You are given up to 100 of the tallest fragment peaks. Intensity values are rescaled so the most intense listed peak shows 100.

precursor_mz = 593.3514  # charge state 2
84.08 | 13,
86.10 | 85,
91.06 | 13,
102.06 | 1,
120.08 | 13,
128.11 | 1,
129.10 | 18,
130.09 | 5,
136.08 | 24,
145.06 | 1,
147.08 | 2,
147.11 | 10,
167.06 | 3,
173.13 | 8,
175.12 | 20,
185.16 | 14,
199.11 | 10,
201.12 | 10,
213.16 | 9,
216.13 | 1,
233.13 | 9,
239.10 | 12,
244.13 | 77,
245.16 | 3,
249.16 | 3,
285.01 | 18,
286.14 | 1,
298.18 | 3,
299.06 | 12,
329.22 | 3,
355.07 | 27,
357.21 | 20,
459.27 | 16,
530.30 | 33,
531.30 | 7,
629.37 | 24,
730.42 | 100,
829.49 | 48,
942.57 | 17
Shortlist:
#1 SGVLVTVAGNLR [0.99]
Calculated mass: 1184.6877 Da | Error: +0.4 ppm | Intensity explained: 70% | Protein match: Flagellar glycoprotein-like protein (LMXM_10_0630, E9AN73) | Residues: 116-127 | Order not shown by the fragments: S1-G2, G9-L11
Peak labels: 730.42 -> y7+; 86.10 -> L/I immonium; 244.13 -> b3+; 829.49 -> y8+; 530.30 -> y5+; 629.37 -> y6+; 357.21 -> b4+; 175.12 -> y1+; 942.57 -> y9+; 459.27 -> y4+; 185.16 -> internal VL-CO; 201.12 -> internal VT; 213.16 -> internal VL; 173.13 -> internal VT-CO; 329.22 -> a4+; 145.06 -> b2+; 216.13 -> a3+

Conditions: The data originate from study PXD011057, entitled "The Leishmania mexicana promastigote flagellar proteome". The sample analysed here came from Leishmania mexicana MHOM/GT/2001/U1103. The sample: run type: fraction series; time: promastigote stage; material: deflagellated cell bodies; extract: detergent-soluble (1% octylglucoside supernatant); fraction: gel slice 3. The proteins were cleaved with trypsin. Acquisition was done on Q Exactive.